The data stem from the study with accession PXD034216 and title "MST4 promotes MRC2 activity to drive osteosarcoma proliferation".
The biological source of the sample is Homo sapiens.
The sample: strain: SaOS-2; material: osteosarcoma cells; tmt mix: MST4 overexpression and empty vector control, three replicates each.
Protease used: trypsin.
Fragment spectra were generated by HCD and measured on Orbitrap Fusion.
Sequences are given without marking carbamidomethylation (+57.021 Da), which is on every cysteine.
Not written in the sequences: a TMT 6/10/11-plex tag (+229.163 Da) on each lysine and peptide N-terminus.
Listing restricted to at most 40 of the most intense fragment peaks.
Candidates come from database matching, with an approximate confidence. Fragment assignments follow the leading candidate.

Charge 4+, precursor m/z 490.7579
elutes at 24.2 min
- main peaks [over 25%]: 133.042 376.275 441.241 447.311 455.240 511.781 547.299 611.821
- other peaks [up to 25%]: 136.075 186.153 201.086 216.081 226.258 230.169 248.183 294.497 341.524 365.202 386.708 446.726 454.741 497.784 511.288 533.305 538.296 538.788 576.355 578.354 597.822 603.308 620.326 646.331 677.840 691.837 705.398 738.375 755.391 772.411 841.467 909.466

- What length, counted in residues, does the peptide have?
  12 residues in total.

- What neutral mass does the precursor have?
  1959.002 Da [(m/z − 1.00728) × 4].

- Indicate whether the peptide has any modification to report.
  No modifications to list.

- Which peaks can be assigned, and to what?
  {"y1 +K": 376.275, "y2 +A": 447.311, "y3 +M": 578.354, "y4 +C": 738.375, "b4": 772.411, "b4++": 386.708, "b5 +H": 909.466, "b5++": 455.240, "b6++ +I": 511.781, "b6+++": 341.524, "b7++ +A": 547.299, "b7+++": 365.202, "b8++ +E": 611.821, "b9++ +C": 691.837, "b4-NH3": 755.391, "b5-NH3++": 446.726, "b7-H2O++": 538.296, "b7-NH3++": 538.788, "b8-NH3++": 603.308, "internal AE": 201.086, "imm(C(cam))": 133.042, "cleaved tag": 230.169}

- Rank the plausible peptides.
  EREQHIAECMAK (99%)

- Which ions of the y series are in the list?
  y1, y2, y3 and y4.

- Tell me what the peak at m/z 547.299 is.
  The peak at m/z 547.299 comes from b7++, that is, the first 7 residues (EREQHIA), charge 2+.

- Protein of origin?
  Large ribosomal subunit protein mL64 (GADD45GIP1, Q8TAE8), residues 116 to 127.

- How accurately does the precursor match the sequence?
  The calculated m/z is 490.7591, so the error is -2.4 ppm.